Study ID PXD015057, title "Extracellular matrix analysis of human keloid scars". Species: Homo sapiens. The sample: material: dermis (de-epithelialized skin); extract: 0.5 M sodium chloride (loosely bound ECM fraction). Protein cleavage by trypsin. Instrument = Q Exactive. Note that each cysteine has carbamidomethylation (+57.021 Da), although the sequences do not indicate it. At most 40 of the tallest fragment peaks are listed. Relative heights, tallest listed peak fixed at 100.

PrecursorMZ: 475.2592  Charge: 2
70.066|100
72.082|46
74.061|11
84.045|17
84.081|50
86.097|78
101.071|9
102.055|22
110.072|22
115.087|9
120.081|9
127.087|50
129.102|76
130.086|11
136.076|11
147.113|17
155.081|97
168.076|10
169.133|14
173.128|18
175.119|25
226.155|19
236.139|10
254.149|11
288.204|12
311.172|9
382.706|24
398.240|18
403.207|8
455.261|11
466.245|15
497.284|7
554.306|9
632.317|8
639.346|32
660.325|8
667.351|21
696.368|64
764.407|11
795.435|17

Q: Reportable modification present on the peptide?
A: The answer is no.

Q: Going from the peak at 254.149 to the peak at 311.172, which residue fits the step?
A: The observed gap, 57.023, agrees with the residue mass of glycine (G), 57.021.

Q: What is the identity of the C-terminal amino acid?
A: Lysine, i.e. K.

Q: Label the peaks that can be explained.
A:
y_1 +K: 147.113
y_4 +PPG: 398.240
y_5 +G: 455.261
y_7 +PS: 639.346
y_8 +G: 696.368
y_9 +V: 795.435
b_2 +GP: 155.081
b_3 +V: 254.149
b_4 +G: 311.172
y_1-H2O: 129.102
y_1-NH3: 130.086
b_3-H2O: 236.139
a_2: 127.087
a_3: 226.155
Imm-P: 70.066
Imm-V: 72.082
Imm-K-NH3: 84.081

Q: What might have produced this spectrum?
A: GPVGPSGPPGK, probability 99%

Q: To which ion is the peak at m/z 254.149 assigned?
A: The signal at m/z 254.149 corresponds to b_3, namely the first 3 residues (GPV), charge 1+.

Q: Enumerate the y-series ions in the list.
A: y1, y4, y5, y7, y8 and y9.